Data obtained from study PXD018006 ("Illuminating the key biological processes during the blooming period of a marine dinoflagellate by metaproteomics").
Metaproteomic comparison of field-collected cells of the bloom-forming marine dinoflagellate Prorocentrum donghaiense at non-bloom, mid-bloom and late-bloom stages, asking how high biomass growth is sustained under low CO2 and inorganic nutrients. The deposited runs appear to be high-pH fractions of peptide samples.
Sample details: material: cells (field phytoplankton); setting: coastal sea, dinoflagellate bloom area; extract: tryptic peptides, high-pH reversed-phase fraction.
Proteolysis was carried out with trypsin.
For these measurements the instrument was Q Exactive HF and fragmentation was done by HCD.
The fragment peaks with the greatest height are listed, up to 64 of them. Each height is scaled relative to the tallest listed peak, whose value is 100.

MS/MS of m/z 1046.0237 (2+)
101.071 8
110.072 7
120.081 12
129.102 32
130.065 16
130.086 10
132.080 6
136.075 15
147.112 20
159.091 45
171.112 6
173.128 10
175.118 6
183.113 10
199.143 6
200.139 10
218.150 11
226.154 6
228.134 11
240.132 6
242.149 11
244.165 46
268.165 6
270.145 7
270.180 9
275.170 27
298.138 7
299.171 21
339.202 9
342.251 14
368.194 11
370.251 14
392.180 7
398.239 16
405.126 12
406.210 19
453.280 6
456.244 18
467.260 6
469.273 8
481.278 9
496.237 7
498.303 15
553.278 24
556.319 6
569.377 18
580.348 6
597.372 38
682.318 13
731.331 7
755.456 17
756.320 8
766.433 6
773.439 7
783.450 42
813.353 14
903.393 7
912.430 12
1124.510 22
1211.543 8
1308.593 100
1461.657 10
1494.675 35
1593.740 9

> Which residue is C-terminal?
It is lysine (K).

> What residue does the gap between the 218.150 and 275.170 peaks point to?
The residue matching the gap of 57.020 is glycine (G), residue mass 57.021.

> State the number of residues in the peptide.
A total of 19 residues.

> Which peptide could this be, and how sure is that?
1. KAGIQVWPSPDVMEFMGAK (99%)

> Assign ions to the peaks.
* 147.112 = y1
* 218.150 = y2
* 275.170 = y3
* 406.210 = y4
* 553.278 = y5
* 682.318 = y6
* 813.353 = y7
* 912.430 = y8
* 1124.510 = y10
* 1211.543 = y11
* 1308.593 = y12
* 1494.675 = y13
* 1593.740 = y14
* 200.139 = b2
* 498.303 = b5
* 597.372 = b6
* 783.450 = b7
* 129.102 = y1-H2O
* 130.086 = y1-NH3
* 183.113 = b2-NH3
* 240.132 = b3-NH3
* 481.278 = b5-NH3
* 580.348 = b6-NH3
* 569.377 = a6
* 755.456 = a7
* 171.112 = int(GI)
* 228.134 = int(QV)
* 242.149 = int(IQ)
* 299.171 = int(GIQ)
* 398.239 = int(GIQV)
* 496.237 = int(PSPDV)
* 101.071 = imm. Q
* 120.081 = imm. F
* 159.091 = imm. W

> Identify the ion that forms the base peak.
m/z 1308.593: y12, the last 12 residues (PSPDVMEFMGAK), charge 1+.